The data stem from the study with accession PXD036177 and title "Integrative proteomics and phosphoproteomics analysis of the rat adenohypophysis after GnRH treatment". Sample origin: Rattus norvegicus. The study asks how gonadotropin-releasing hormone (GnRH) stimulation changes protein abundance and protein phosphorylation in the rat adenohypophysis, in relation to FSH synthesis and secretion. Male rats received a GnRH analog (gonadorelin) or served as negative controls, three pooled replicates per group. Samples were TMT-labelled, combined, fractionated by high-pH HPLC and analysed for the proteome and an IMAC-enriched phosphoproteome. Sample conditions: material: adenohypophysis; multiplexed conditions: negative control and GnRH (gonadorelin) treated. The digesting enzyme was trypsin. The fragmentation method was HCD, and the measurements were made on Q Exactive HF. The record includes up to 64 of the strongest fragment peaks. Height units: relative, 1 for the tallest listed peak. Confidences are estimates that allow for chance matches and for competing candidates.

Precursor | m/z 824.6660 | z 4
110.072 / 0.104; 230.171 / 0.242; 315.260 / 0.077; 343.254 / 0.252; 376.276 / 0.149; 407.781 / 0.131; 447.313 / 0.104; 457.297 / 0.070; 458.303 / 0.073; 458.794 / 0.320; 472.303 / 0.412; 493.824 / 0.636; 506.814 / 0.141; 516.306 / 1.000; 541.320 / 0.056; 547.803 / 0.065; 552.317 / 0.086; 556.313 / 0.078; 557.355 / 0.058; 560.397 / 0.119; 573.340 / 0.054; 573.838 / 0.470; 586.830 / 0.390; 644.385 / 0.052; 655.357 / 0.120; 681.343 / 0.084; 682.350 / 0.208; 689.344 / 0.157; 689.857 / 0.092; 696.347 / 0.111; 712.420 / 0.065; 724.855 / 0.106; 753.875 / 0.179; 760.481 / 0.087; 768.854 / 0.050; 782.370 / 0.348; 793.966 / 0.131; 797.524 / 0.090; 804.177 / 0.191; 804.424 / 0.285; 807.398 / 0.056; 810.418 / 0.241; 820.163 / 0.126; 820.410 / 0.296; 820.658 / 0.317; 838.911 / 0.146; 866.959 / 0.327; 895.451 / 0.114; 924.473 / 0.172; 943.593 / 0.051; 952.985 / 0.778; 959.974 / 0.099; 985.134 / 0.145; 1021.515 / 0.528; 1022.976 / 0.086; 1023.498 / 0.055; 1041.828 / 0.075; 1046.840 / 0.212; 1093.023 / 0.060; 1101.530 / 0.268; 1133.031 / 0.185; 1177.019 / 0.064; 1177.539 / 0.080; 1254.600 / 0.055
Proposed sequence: (+229.16)-INK(+229.16)EC(+47.98)C(+57.02)HGDLLEC(+57.02)ADDRAELAK(+229.16)
Reliability: highly likely, 90%
Modified residues: a TMT 6/10/11-plex tag on the N-terminus, a TMT 6/10/11-plex tag on K3, trioxidation on C5, carbamidomethylation on C6, carbamidomethylation on C13 and a TMT 6/10/11-plex tag on K22 | Formula: C127[13C]12H230N35[15N]3O47S3 | Calculated monoisotopic mass: 3294.6251 Da | Share of listed intensity explained: 67% | Bond coverage: 18 of 21 | Measured neutral mass: 3294.635 Da | Residues whose order the peaks leave open: C13-D15, A18-E19
Peaks accounted for:
110.072,imm. H
230.171,whole tag
315.260,a1
343.254,b1
376.276,y1
407.781,b3 2+
447.313,y2
457.297,b2
458.794,y6 2+
472.303,b4 2+
516.306,y7 2+
547.803,b5 2+
560.397,y3
681.343,y16 3+
696.347,b7 2+
724.855,b8 2+
753.875,y11 2+
760.481,y5
782.370,b9 2+
797.524,b3-NH3
810.418,y12 2+
820.163,prec-H2O 4+
820.410,prec-NH3 4+
820.658,prec-NH3 4+ 13C
838.911,b10 2+
866.959,y13 2+
895.451,b11 2+
924.473,y14 2+
943.593,b4
952.985,y15 2+
959.974,b12 2+
985.134,y21 3+
1021.515,y16 2+
1093.023,y17-NH3 2+
1101.530,y17 2+
1133.031,b15 2+
1177.019,y18 2+